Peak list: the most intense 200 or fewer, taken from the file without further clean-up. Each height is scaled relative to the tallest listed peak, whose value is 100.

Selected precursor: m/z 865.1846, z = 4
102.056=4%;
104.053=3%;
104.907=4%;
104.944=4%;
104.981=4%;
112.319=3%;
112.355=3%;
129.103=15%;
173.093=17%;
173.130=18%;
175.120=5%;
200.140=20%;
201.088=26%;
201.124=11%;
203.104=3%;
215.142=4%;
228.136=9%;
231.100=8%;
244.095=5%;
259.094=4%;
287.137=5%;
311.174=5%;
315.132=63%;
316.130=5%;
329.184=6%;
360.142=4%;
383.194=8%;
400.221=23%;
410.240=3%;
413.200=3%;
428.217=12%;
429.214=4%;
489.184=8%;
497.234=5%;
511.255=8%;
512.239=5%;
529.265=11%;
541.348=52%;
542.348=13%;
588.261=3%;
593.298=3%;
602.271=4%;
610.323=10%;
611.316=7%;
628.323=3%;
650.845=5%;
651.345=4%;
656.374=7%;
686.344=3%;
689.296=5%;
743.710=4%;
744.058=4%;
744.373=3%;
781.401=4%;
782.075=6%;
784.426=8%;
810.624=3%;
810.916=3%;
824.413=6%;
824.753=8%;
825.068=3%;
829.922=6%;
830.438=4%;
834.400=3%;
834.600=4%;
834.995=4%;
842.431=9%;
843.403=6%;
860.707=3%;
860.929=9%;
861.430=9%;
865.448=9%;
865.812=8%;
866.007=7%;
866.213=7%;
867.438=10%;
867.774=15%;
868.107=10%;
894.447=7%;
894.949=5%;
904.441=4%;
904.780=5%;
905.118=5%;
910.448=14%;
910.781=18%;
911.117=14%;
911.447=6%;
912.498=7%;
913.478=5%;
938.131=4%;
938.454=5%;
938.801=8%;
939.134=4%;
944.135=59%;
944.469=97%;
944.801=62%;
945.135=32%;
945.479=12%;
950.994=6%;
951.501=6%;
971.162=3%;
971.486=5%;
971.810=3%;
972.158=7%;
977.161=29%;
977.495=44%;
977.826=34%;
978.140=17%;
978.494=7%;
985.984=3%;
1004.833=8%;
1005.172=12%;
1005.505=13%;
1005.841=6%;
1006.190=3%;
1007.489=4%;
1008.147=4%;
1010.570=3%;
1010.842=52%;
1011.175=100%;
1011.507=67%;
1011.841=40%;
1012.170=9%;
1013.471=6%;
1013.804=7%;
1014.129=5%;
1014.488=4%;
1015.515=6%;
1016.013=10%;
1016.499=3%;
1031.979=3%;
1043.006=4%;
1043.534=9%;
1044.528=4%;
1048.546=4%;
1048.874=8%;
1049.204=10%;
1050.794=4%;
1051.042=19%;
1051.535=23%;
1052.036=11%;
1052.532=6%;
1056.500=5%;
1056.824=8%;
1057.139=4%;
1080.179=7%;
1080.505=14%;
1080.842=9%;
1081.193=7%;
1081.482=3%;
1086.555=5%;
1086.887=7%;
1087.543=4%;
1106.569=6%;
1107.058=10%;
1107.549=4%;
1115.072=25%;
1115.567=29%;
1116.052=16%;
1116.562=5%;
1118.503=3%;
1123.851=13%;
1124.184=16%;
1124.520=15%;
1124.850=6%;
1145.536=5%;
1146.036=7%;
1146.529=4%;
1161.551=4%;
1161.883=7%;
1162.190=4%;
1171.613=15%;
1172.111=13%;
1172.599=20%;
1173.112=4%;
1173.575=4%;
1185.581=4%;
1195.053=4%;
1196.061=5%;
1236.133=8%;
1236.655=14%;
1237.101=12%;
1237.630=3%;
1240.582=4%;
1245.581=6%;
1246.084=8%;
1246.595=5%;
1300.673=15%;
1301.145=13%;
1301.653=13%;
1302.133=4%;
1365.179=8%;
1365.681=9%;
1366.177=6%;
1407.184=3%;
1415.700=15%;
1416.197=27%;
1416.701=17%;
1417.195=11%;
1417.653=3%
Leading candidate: AENITVTEEEIQAEIERMAKEMQQDPAVVR
Confidence: high
Other candidates: none
Mods: none
Bonds covered: 23 of 29
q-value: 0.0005
What each peak is: 102.06 -> imm. E, 104.05 -> imm. M, 173.09 -> a2, 173.13 -> int(TV-CO), 175.12 -> y1, 200.14 -> int(AK), 201.09 -> b2, 201.12 -> int(TV), 203.10 -> int(TE-CO), 215.14 -> int(IT), 228.14 -> int(NI), 231.10 -> int(TE), 244.10 -> int(EN), 259.09 -> int(EE), 287.14 -> a3, 311.17 -> int(NIT-H2O), 315.13 -> b3, 329.18 -> int(NIT), 360.14 -> int(TEE), 383.19 -> int(DPAV), 400.22 -> a4, 428.22 -> b4, 489.18 -> int(TEEE), 511.26 -> b5-H2O, 512.24 -> b5-NH3, 529.27 -> b5, 541.35 -> y5, 542.35 -> y5 iso1, 610.32 -> b6-H2O, 611.32 -> b6-NH3, 628.32 -> b6, 650.85 -> y11^2, 651.35 -> y11^2 iso1, 656.37 -> y6, 743.71 -> y19^3, 781.40 -> y20^3, 784.43 -> y7, 824.41 -> y21^3, 824.75 -> y21^3 iso1, 829.92 -> y14^2, 860.93 -> precursor-NH3^4, 867.44 -> y22^3, 867.77 -> y22^3 iso1, 868.11 -> y22^3 iso2, 894.45 -> y15^2, 894.95 -> y15^2 iso1, 910.45 -> y23^3, 910.78 -> y23^3 iso1, 911.12 -> y23^3 iso2, 911.45 -> y23^3 iso3, 912.50 -> y8, 944.14 -> y24^3, 944.47 -> y24^3 iso1, 944.80 -> y24^3 iso2, 945.14 -> y24^3 iso3, 950.99 -> y16^2, 951.50 -> y16^2 iso1, 977.16 -> y25^3, 977.50 -> y25^3 iso1, 977.83 -> y25^3 iso2, 1010.84 -> y26^3, 1011.18 -> y26^3 iso1, 1011.51 -> y26^3 iso2, 1011.84 -> y26^3 iso3, 1015.52 -> y17^2, 1016.01 -> y17^2 iso1, 1043.53 -> y9, 1048.55 -> y27^3, 1048.87 -> y27^3 iso1, 1049.20 -> y27^3 iso2, 1051.04 -> y18^2, 1051.54 -> y18^2 iso1, 1052.04 -> y18^2 iso2, 1052.53 -> y18^2 iso3, 1086.56 -> y28^3, 1086.89 -> y28^3 iso1, 1106.57 -> y19-NH3^2, 1115.07 -> y19^2, 1115.57 -> y19^2 iso1, 1171.61 -> y20^2, 1172.11 -> y20^2 iso1, 1172.60 -> y10, 1236.13 -> y21^2, 1300.67 -> y11, 1365.18 -> y23^2, 1365.68 -> y23^2 iso1, 1366.18 -> y23^2 iso2, 1407.18 -> y24-NH3^2, 1415.70 -> y24^2, 1416.20 -> y24^2 iso1, 1416.70 -> y24^2 iso2, 1417.20 -> y24^2 iso3

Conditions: Material from Desulfofundulus sp. TPOSR was analysed. The sample: strain: TPOSR (DSM 110707); genome: GCF_011393055.1; material: cells; time: mid-exponential phase. Protein digestion was performed with trypsin. Mass spectrometer Orbitrap Exploris 480, fragmentation HCD.